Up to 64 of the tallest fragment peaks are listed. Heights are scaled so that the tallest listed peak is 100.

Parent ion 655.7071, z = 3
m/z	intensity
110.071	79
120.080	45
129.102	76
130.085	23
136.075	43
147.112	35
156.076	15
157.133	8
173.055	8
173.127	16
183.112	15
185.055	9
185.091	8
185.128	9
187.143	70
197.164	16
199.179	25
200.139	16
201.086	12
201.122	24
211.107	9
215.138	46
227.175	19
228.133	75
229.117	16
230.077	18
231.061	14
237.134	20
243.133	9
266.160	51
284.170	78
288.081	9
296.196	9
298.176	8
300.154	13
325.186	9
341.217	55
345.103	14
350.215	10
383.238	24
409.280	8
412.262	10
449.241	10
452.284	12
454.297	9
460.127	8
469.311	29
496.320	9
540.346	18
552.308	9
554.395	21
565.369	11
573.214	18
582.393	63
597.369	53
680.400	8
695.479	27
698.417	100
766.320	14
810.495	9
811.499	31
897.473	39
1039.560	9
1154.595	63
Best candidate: unidentified

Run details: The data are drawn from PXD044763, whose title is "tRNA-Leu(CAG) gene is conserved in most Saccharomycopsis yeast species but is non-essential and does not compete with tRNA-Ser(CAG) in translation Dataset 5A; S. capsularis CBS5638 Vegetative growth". Sample source (organism): Saccharomycopsis capsularis. Sample conditions: strain: CBS5638; material: cells; time: 3 days (vegetative growth); medium: YPD agar. Protease: trypsin. Acquisition instrument: Q Exactive. Processing: isotope clusters collapsed and converted to charge 1; other peaks left as measured.